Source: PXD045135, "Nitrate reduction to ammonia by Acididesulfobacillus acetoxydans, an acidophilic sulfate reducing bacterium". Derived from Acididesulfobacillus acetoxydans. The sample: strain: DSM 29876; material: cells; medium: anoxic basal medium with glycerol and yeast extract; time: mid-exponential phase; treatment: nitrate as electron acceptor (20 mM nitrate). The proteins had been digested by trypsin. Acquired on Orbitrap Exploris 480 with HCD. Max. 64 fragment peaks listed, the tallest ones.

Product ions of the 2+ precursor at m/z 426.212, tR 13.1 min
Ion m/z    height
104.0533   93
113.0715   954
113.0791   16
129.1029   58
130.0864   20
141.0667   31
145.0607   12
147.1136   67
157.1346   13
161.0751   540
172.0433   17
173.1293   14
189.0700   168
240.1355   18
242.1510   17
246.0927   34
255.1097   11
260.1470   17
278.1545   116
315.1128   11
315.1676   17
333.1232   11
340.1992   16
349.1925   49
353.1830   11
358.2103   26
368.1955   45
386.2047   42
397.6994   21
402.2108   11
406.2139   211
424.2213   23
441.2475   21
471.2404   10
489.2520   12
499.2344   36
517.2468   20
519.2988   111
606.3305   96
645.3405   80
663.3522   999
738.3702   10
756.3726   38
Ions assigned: 147.1136 y(1) +K; 278.1545 y(2) +M; 349.1925 y(3) +A; 406.2139 y(4) +G; 519.2988 y(5) +I; 606.3305 y(6) +S; 663.3522 y(7) +G; 397.6994 y(8)++ +M; 189.0700 b(2) +GM; 246.0927 b(3) +G; 333.1232 b(4) +S; 129.1029 y(1)-H2O; 130.0864 y(1)-NH3; 645.3405 y(7)-H2O; 315.1128 b(4)-H2O; 161.0751 a(2); 145.0607 internal GS; 242.1510 internal IGA; 315.1676 internal GSIG; 104.0533 Imm-M
Best candidate: GMGSIGAMK (99%)
Mods: none
Calculated monoisotopic mass: 850.4041 Da
Intensity explained: 66%
Bonds covered: 8 of 8
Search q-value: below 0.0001
Protein match: Inosine-5'-monophosphate dehydrogenase (guaB, A0A8S0VY11)
Protein's organism: Acididesulfobacillus acetoxydans
Measured neutral mass: 850.409 Da
Stretches of unproven order: none